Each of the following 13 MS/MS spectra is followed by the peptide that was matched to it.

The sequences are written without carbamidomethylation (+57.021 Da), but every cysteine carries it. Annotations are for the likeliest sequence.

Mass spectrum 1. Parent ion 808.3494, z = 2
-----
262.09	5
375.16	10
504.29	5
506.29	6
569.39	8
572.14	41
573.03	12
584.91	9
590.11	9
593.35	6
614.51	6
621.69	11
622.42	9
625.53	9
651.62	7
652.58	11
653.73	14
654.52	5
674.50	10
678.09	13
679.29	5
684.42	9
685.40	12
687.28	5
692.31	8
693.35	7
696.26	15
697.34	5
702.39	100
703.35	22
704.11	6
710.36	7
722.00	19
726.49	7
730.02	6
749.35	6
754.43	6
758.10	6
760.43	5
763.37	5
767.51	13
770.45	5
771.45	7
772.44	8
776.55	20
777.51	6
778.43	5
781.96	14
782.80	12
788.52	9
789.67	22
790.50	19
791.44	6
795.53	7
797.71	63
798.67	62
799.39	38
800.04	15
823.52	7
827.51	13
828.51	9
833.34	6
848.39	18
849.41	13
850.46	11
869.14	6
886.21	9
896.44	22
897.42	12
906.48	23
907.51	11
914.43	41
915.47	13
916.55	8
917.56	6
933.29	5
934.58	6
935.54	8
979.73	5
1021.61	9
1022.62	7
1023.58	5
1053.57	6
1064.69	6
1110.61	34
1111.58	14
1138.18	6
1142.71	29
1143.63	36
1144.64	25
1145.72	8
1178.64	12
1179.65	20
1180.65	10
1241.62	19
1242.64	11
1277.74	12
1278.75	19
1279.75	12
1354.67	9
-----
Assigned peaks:
504.29	y_4
702.39	y_6
906.48	y_8
1053.57	y_9
1110.61	y_10
1241.62	y_11
1354.67	y_12
678.09	y_12²⁺
262.09	b_2
375.16	b_3
506.29	b_4
710.36	b_6
914.43	b_8
684.42	y_6-H2O
685.40	y_6-NH3
692.31	b_6-H2O
749.35	b_7-H2O
896.44	b_8-H2O
799.39	precursor-H2O²⁺
703.35	y_6+i
897.42	b_8-H2O+i
907.51	y_8+i
915.47	b_8+i
1111.58	y_10+i
1242.64	y_11+i
ID: TCIMGM(+15.99)GFPTDNQK
Conf.: confident, 99%
Close rivals: none found
Modifications: oxidation on M6 | Calculated monoisotopic mass: 1614.6840 Da | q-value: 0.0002 | Observed mass: 1614.684 Da

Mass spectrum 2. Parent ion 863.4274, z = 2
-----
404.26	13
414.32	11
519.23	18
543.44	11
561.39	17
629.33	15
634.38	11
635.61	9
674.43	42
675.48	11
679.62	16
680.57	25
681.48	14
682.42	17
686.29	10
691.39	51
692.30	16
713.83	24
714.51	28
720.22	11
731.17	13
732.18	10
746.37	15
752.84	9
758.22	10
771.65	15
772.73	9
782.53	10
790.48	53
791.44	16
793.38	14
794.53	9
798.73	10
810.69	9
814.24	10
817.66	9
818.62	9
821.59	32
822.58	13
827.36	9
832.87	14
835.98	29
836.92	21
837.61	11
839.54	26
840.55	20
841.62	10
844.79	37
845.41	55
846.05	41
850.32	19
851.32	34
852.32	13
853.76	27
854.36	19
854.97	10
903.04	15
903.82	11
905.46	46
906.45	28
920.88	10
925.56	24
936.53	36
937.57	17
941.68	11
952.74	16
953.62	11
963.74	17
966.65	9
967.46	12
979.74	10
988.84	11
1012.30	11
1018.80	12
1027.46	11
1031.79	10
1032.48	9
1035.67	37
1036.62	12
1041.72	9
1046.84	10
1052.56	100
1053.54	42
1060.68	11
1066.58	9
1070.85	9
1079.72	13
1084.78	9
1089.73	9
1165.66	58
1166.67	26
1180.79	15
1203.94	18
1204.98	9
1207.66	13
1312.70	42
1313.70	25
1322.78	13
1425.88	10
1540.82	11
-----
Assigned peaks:
404.26	y_3
519.23	y_4
634.38	y_5
691.39	y_6
790.48	y_7
905.46	y_8
1052.56	y_9
1165.66	y_10
1312.70	y_11
1425.88	y_12
1540.82	y_13
414.32	b_4
561.39	b_5
674.43	b_6
821.59	b_7
936.53	b_8
1035.67	b_9
1207.66	b_11
1322.78	b_12
543.44	b_5-H2O
675.48	b_6+i
692.30	y_6+i
791.44	y_7+i
822.58	b_7+i
906.45	y_8+i
937.57	b_8+i
1036.62	b_9+i
1053.54	y_9+i
1166.67	y_10+i
1313.70	y_11+i
ID: GKDIFIFDVGDDTQR
Conf.: confident, 99%
Close rivals: none found
Modifications: none | Calculated monoisotopic mass: 1724.8370 Da | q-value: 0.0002 | Observed mass: 1724.840 Da

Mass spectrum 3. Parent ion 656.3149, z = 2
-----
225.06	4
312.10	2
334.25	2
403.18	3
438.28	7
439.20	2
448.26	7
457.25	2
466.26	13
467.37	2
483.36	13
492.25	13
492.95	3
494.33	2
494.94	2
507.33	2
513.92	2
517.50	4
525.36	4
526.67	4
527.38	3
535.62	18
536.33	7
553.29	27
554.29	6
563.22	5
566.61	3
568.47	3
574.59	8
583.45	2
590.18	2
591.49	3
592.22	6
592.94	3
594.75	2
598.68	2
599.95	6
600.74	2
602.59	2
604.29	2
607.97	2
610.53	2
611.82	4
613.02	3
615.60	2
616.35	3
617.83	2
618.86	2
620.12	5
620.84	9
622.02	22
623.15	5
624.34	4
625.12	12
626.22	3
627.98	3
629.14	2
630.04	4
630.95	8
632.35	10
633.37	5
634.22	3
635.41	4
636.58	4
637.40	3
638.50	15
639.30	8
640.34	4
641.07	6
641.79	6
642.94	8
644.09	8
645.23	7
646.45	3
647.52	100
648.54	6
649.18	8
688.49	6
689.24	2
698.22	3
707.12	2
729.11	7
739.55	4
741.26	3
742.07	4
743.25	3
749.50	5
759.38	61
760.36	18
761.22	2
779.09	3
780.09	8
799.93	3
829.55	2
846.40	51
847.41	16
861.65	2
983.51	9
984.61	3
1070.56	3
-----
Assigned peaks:
403.18	y_4
563.22	y_5
759.38	y_7
846.40	y_8
983.51	y_9
492.25	y_9²⁺
1070.56	y_10
535.62	y_10²⁺
620.84	y_12²⁺
466.26	b_5
553.29	b_6
749.50	b_8
483.36	y_9-H2O²⁺
448.26	b_5-H2O
632.35	b_7-H2O
438.28	a_5
647.52	precursor-H2O²⁺
467.37	b_5+i
554.29	b_6+i
633.37	b_7-H2O+i
760.36	y_7+i
847.41	y_8+i
984.61	y_9+i
ID: AGLSHSPVCNGGR
Conf.: confident, 99%
Close rivals: none found
Modifications: only the fixed ones | Calculated monoisotopic mass: 1310.6150 Da | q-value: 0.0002 | Observed mass: 1310.615 Da

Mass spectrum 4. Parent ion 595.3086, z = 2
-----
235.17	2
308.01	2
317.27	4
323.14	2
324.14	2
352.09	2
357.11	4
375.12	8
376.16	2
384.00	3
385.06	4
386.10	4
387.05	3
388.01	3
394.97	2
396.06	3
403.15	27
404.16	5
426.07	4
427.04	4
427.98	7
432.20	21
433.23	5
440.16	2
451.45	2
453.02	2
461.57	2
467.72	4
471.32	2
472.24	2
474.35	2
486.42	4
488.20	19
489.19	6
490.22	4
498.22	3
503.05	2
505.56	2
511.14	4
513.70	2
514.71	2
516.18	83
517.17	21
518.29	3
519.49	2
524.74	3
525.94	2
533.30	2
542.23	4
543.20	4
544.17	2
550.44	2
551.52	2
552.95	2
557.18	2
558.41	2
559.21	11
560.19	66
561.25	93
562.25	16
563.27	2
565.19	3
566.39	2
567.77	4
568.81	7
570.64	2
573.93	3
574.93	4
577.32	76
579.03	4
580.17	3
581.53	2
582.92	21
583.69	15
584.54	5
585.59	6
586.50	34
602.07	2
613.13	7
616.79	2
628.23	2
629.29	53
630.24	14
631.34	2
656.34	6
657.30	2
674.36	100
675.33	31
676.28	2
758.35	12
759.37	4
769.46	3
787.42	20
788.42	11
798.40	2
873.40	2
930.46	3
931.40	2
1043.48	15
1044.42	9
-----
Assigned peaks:
317.27	y_3
432.20	y_4
561.25	y_5
674.36	y_6
787.42	y_7
403.15	b_4
516.18	b_5
629.29	b_6
758.35	b_7
873.40	b_8
930.46	b_9
1043.48	b_10
543.20	y_5-H2O
656.34	y_6-H2O
769.46	y_7-H2O
498.22	b_5-H2O
375.12	a_4
488.20	a_5
586.50	precursor-H2O²⁺
404.16	b_4+i
433.23	y_4+i
517.17	b_5+i
562.25	y_5+i
630.24	b_6+i
675.33	y_6+i
759.37	b_7+i
788.42	y_7+i
931.40	b_9+i
1044.42	b_10+i
ID: (-17.03)-QGSFLLEDGLK
Conf.: confident, 99%
Close rivals: none found
Modifications: cyclisation to pyroglutamate on the N-terminus | Calculated monoisotopic mass: 1188.6027 Da | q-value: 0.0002 | Observed mass: 1188.603 Da

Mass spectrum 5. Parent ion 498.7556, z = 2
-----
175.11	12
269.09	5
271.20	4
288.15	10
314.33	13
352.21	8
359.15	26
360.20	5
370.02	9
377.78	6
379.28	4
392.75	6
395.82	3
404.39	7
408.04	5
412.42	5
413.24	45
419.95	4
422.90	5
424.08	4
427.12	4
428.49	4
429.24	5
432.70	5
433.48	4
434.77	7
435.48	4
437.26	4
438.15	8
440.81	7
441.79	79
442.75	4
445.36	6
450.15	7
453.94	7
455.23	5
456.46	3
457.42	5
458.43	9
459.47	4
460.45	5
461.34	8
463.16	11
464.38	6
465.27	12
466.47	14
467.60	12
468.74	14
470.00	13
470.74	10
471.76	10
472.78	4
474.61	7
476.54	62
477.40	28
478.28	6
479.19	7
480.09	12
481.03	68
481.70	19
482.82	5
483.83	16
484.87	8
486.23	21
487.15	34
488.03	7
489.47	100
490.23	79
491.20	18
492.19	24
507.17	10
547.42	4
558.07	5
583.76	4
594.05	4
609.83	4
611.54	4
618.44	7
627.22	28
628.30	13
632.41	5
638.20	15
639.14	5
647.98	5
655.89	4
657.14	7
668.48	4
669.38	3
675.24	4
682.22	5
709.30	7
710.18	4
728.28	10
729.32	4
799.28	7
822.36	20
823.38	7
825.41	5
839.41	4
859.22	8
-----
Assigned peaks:
175.11	y_1
288.15	y_2
359.15	y_3
627.22	y_5
314.33	y_5²⁺
728.28	y_6
825.41	y_7
413.24	y_7²⁺
441.79	y_8²⁺
269.09	b_4
370.02	b_5
507.17	b_6
638.20	b_7
709.30	b_8
822.36	b_9
352.21	b_5-H2O
489.47	precursor-H2O²⁺
360.20	y_3+i
628.30	y_5+i
639.14	b_7+i
729.32	y_6+i
823.38	b_9+i
ID: GGGPTHMAIR
Conf.: confident, 99%
Close rivals: none found
Modifications: none | Calculated monoisotopic mass: 995.4971 Da | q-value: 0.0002 | Observed mass: 995.497 Da

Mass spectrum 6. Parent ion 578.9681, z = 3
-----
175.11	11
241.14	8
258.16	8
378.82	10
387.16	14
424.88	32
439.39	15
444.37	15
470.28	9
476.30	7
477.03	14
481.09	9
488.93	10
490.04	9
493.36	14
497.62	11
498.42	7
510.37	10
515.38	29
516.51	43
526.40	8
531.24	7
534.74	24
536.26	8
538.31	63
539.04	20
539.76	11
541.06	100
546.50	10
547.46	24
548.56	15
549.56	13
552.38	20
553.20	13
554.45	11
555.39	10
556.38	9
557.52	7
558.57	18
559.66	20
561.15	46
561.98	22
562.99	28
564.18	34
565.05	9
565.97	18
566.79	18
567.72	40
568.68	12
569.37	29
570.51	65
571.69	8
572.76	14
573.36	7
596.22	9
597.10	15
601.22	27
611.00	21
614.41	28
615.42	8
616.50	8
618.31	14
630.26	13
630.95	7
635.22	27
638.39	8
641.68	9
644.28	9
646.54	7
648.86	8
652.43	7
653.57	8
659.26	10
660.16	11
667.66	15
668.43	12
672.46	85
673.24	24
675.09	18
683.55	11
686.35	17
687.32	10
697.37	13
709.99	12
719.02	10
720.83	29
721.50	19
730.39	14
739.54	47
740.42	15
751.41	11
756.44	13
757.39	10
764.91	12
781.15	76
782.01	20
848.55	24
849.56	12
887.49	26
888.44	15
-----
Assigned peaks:
175.11	y_1
387.16	y_3
515.38	y_4
614.41	y_5
751.41	y_6
848.55	y_7
424.88	y_7²⁺
554.45	y_9²⁺
739.54	y_12²⁺
756.44	b_6
887.49	b_7
444.37	b_7²⁺
561.15	b_9²⁺
611.00	b_10²⁺
675.09	b_11²⁺
781.15	b_13²⁺
573.36	precursor-H2O³⁺
615.42	y_5+i
849.56	y_7+i
888.44	b_7+i
ID: TRPICQMPHVKPDR
Conf.: confident, 99%
Close rivals: none found
Modifications: only the fixed ones | Calculated monoisotopic mass: 1733.8818 Da | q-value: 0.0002 | Observed mass: 1733.882 Da

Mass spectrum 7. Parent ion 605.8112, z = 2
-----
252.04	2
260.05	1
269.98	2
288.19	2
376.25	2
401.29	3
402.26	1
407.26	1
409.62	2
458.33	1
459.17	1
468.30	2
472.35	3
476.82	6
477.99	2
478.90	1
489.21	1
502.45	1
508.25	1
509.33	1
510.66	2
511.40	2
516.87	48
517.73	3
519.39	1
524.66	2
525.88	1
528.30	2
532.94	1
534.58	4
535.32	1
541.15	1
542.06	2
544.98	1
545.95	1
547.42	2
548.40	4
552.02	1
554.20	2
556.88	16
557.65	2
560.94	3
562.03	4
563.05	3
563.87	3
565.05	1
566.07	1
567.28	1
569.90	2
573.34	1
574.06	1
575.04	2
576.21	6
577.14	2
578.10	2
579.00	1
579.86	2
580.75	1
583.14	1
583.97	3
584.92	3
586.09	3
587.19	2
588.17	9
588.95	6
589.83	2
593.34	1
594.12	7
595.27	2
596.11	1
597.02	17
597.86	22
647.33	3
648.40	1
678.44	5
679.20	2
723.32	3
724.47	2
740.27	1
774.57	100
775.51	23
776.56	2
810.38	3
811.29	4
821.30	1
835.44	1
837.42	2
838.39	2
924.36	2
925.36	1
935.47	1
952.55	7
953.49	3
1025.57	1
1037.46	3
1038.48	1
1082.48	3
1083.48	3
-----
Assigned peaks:
576.21	y_6
647.33	y_7
810.38	y_8
1082.48	y_11
401.29	b_4
597.02	precursor-H2O²⁺
402.26	b_4+i
577.14	y_6+i
648.40	y_7+i
ID: KGNTYASLGGSR
Conf.: probable, 90%
Close rivals: none found
Modifications: none | Calculated monoisotopic mass: 1209.6102 Da | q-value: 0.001 | Observed mass: 1209.608 Da

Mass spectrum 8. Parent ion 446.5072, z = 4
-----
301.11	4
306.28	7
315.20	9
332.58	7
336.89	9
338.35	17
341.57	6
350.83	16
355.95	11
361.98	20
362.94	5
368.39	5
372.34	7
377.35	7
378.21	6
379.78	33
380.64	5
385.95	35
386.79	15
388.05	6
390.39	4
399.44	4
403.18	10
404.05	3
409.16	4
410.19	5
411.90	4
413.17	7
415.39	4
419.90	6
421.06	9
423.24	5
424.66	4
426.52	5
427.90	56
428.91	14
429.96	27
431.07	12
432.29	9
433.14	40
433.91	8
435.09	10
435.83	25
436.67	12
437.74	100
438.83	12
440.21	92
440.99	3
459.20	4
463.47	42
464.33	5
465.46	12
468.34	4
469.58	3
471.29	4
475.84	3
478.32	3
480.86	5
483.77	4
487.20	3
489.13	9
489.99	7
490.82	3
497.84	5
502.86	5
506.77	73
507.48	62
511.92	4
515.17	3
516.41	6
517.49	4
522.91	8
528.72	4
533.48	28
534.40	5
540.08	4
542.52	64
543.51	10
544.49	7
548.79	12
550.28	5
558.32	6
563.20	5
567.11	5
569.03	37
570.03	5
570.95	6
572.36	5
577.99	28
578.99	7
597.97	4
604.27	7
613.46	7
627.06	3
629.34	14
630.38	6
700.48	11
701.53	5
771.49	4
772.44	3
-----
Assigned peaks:
315.20	y_3
427.90	y_8²⁺
463.47	y_9²⁺
506.77	y_10²⁺
338.35	y_10³⁺
542.52	y_11²⁺
577.99	y_12²⁺
471.29	b_5
558.32	b_6
629.34	b_7
350.83	b_8²⁺
771.49	b_9
429.96	b_10²⁺
465.46	b_11²⁺
385.95	y_12³⁺ or b_9²⁺
700.48	b_8 or y_15²⁺
630.38	b_7+i
ID: AKLASSAAASAVKPNTPAK
Conf.: confident, 99%
Close rivals: none found
Modifications: none | Calculated monoisotopic mass: 1781.9999 Da | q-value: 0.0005 | Observed mass: 1782.000 Da

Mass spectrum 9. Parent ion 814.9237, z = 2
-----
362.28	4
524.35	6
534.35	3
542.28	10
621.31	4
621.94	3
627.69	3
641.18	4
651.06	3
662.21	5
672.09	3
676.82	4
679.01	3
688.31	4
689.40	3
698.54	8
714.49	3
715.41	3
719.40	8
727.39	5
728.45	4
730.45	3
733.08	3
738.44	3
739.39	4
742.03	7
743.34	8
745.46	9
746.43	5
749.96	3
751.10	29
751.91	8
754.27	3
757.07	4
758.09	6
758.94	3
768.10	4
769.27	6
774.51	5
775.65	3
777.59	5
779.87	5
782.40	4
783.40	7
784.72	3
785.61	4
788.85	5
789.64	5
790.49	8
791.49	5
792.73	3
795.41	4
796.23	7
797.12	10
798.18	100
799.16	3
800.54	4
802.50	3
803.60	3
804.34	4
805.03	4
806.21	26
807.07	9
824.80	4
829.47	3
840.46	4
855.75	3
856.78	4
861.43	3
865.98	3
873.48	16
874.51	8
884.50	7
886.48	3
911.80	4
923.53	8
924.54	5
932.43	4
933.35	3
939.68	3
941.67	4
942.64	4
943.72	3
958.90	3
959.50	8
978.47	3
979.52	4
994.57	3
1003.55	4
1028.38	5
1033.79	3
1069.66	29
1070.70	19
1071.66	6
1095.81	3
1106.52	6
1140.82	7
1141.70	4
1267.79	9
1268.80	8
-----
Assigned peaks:
362.28	y_3
534.35	y_5
873.48	y_8
1069.66	y_10
1140.82	y_11
1267.79	b_13
542.28	b_6-H2O
738.44	b_8-H2O
806.21	precursor-H2O²⁺
874.51	y_8+i
1070.70	y_10+i
1141.70	y_11+i
1268.80	b_13+i
ID: GGSWTAPVPNKGDSKK
Conf.: confident, 99%
Close rivals: none found
Modifications: none | Calculated monoisotopic mass: 1627.8318 Da | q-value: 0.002 | Observed mass: 1627.833 Da

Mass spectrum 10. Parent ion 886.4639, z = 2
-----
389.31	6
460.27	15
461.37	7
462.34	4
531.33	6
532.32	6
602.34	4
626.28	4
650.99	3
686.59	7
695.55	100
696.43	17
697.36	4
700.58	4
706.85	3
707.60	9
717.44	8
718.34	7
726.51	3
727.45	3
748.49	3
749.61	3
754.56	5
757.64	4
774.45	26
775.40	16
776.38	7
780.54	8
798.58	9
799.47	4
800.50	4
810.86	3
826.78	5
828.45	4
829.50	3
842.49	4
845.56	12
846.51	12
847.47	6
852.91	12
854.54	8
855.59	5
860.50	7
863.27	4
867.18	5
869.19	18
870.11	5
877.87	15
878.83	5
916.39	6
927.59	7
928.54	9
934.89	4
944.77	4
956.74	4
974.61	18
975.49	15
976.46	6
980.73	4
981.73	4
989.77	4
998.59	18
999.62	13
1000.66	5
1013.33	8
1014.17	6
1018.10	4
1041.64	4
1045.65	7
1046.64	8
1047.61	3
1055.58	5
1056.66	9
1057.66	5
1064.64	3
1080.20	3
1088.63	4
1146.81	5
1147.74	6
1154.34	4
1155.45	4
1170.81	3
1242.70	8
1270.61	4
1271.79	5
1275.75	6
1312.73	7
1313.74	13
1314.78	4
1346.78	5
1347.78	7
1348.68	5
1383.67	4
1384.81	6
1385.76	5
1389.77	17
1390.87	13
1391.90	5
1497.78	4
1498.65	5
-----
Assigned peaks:
389.31	y_3
460.27	y_4
531.33	y_5
602.34	y_6
717.44	y_7
774.45	y_8
845.56	y_9
974.61	y_10
1045.65	y_11
1275.75	y_13
1346.78	y_14
626.28	b_7
798.58	b_9
927.59	b_10
998.59	b_11
1055.58	b_12
1312.73	b_15
1383.67	b_16
828.45	y_9-NH3
775.40	y_8+i
799.47	b_9+i
829.50	y_9-NH3+i
999.62	b_11+i
ID: AAALVAETAEAGDAAALTR
Conf.: confident, 99%
Close rivals: none found
Modifications: none | Calculated monoisotopic mass: 1770.9112 Da | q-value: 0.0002 | Observed mass: 1770.913 Da

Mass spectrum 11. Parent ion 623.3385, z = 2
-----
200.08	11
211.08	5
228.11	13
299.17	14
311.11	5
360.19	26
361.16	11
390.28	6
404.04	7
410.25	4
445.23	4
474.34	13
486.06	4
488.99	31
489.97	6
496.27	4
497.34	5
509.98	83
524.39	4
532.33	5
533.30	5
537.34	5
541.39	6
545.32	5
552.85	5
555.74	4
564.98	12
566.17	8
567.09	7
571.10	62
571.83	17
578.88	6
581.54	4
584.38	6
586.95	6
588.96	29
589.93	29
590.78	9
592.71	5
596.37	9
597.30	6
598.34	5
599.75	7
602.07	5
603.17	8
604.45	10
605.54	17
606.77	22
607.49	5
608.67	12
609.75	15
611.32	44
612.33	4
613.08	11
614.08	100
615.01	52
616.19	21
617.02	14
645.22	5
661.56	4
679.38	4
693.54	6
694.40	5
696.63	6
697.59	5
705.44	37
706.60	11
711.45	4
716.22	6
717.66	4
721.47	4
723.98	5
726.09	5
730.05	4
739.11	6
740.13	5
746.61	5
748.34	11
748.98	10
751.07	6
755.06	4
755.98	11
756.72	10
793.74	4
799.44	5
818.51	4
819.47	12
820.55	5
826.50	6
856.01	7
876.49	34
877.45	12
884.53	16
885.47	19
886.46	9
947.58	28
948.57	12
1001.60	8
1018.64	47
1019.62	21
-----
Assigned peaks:
390.28	y_3
537.34	y_4
705.44	y_6
819.47	y_7
876.49	y_8
947.58	y_9
474.34	y_9²⁺
1018.64	y_10
509.98	y_10²⁺
228.11	b_2
299.17	b_3
541.39	b_6
211.08	b_2-NH3
200.08	a_2
614.08	precursor-H2O²⁺
706.60	y_6+i
820.55	y_7+i
877.45	y_8+i
948.57	y_9+i
1019.62	y_10+i
ID: NIAAGNPAFSKR
Conf.: confident, 99%
Close rivals: none found
Modifications: none | Calculated monoisotopic mass: 1244.6626 Da | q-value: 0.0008 | Observed mass: 1244.662 Da

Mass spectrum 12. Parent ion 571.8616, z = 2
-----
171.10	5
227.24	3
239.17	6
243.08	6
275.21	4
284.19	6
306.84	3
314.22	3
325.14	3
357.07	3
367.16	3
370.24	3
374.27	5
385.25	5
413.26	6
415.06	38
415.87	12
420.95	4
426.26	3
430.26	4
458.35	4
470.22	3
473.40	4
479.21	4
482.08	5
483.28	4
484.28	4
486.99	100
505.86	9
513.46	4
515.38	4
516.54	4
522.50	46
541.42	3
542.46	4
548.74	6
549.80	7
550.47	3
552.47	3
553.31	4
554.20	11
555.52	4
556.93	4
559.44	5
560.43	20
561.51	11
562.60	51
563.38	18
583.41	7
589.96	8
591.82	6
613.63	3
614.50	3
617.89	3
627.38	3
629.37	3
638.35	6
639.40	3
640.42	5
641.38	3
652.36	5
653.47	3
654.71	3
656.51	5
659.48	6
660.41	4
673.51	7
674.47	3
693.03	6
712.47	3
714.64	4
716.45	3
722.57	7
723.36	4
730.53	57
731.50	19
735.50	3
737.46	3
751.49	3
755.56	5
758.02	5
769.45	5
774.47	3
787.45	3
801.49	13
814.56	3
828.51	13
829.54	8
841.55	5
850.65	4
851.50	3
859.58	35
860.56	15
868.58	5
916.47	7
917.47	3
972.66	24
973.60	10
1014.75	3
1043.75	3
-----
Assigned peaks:
275.21	y_2
374.27	y_3
473.40	y_4
560.43	y_5
673.51	y_6
730.53	y_7
859.58	y_8
972.66	y_9
486.99	y_9²⁺
1043.75	y_10
522.50	y_10²⁺
171.10	b_2
284.19	b_3
413.26	b_4
470.22	b_5
583.41	b_6
769.45	b_8
868.58	b_9
542.46	y_5-H2O
656.51	y_6-NH3
712.47	y_7-H2O
841.55	y_8-H2O
751.49	b_8-H2O
850.65	b_9-H2O
385.25	a_4
562.60	precursor-H2O²⁺
674.47	y_6+i
731.50	y_7+i
860.56	y_8+i
973.60	y_9+i
ID: VALEGLSVVKK
Conf.: confident, 99%
Close rivals: none found
Modifications: none | Calculated monoisotopic mass: 1141.7071 Da | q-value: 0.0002 | Observed mass: 1141.709 Da

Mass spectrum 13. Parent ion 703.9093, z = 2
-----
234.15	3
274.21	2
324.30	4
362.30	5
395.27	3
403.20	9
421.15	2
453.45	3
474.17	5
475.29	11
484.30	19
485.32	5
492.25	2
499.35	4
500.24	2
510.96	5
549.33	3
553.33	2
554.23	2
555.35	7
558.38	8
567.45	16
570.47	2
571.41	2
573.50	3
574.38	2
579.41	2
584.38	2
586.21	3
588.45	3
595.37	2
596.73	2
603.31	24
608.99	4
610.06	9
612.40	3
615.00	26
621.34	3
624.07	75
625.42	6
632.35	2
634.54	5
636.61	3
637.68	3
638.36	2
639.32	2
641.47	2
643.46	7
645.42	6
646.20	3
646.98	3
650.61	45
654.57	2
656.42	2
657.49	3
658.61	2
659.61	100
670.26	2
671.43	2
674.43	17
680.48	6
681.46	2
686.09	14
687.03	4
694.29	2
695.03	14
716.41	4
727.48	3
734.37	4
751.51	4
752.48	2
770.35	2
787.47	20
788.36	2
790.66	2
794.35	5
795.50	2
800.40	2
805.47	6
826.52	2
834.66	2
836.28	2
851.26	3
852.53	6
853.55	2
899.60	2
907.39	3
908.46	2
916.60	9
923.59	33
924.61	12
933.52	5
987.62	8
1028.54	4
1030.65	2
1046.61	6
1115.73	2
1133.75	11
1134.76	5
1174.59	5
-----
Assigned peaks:
274.21	y_3
484.30	y_5
555.35	y_6
656.42	y_7
727.48	y_8
680.48	b_8
751.51	b_9
852.53	b_10
923.59	b_11
1133.75	b_13
567.45	b_13²⁺
624.07	b_14²⁺
659.61	b_15²⁺
734.37	b_9-NH3
558.38	b_13-H2O²⁺
615.00	b_14-H2O²⁺
650.61	b_15-H2O²⁺
695.03	precursor-H2O²⁺
485.32	y_5+i
681.46	b_8+i
752.48	b_9+i
853.55	b_10+i
924.61	b_11+i
1134.76	b_13+i
ID: RPAAAGGVATAPILAA
Conf.: confident, 99%
Close rivals: none found
Modifications: none | Calculated monoisotopic mass: 1405.8041 Da | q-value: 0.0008 | Observed mass: 1405.804 Da

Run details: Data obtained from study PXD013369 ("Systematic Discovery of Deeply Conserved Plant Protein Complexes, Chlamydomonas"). The sample material stems from Chlamydomonas reinhardtii. Protein cleavage by trypsin. Fragments were measured at unit resolution, so match them within 0.5 m/z.